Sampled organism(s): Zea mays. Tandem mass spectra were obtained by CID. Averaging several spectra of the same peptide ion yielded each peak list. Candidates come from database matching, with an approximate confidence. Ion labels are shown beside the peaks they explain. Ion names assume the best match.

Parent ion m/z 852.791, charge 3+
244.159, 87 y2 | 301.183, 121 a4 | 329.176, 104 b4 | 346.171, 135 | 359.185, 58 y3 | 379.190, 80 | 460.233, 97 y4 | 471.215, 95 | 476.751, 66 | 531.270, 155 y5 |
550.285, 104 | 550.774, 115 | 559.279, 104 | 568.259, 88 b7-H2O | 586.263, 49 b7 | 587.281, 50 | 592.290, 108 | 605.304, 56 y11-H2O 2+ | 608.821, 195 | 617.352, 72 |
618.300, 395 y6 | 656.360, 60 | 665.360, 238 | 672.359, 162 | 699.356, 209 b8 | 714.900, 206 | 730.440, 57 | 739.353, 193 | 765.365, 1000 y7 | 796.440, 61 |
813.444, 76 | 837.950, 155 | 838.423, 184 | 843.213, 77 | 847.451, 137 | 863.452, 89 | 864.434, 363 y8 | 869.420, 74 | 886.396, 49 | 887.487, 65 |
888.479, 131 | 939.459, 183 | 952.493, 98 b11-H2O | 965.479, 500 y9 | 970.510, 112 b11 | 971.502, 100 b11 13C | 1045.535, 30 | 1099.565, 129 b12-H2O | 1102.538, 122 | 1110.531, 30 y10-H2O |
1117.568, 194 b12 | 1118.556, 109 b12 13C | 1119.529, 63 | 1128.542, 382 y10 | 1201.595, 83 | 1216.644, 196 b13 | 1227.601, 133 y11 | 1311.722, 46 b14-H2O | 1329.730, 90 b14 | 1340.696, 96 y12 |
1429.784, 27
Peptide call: GTGLGAEIIGTFVLVYTVFSATDPK, probability 0.99
Chemical formula: C119H186N26O36
Theoretical neutral mass: 2555.3523 Da
Backbone bonds with an ion: 16 of 24
Protein match: Aquaporin PIP2-1 (PIP2-1, Q84RL7)
Protein's organism: Zea mays